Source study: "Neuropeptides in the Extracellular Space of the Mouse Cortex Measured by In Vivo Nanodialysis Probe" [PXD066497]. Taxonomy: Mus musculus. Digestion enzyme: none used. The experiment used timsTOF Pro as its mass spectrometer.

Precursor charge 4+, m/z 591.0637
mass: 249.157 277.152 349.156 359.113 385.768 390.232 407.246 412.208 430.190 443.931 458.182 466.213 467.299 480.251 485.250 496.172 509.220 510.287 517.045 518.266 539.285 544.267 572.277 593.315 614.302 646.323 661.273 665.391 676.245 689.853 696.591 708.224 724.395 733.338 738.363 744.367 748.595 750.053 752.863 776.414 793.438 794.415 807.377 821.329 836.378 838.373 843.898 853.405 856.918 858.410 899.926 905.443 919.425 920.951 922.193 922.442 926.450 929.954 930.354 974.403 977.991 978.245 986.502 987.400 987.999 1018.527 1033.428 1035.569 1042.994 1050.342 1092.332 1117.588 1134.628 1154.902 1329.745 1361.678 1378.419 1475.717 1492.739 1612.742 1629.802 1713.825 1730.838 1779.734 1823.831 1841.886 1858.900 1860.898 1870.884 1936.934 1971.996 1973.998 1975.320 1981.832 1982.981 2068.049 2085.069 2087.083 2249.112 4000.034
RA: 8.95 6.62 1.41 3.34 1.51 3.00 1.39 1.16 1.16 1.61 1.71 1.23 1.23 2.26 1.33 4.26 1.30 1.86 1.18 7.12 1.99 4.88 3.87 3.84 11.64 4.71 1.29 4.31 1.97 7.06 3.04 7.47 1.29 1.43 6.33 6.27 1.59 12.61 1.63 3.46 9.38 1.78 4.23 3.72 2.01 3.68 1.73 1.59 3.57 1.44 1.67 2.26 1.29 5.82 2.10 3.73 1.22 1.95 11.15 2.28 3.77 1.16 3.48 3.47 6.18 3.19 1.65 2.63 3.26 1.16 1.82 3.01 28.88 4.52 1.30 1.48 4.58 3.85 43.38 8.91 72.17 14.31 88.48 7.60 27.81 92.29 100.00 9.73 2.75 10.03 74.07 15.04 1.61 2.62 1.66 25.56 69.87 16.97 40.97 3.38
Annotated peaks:
- y6, 793.438
- y8 +LE, 1035.569
- y9 +V, 1134.628
- y11++ +ED, 689.853
- y12 +N, 1492.739
- y13 +H, 1629.802
- y14 +T, 1730.838
- y15 +Q, 1858.900
- y15++, 929.954
- y16 +I, 1971.996
- y16++, 986.502
- y17 +L, 2085.069
- y18+++ +Y, 750.053
- b2 +IY, 277.152
- b3 +L, 390.232
- b10++, 614.302
- y4-NH3, 485.250
- y6-NH3, 776.414
- y7-NH3, 905.443
- y8-NH3, 1018.527
- y9-NH3, 1117.588
- y11-NH3, 1361.678
- y12-NH3, 1475.717
- y12-NH3++, 738.363
- y14-H2O++, 856.918
- y15-NH3, 1841.886
- y15-H2O++, 920.951
- y16-NH3++, 977.991
- y17-NH3, 2068.049
- b14-H2O, 1713.825
- a2, 249.157
- internal NEDV, 458.182
- internal IQTH, 480.251
- internal HNED, 496.172
Peptide call: IYLIQTHNEDVLEYKRRNG (confidence 0.99)
Modified residues: none; Calculated monoisotopic mass: 2360.2237 Da; Error: +0.8 ppm; Intensity explained: 71%; Source protein: NADH dehydrogenase [ubiquinone] 1 subunit C1, mitochondrial (Ndufc1, Q9CQY9); Residues: 56-74; Taxon: Mus musculus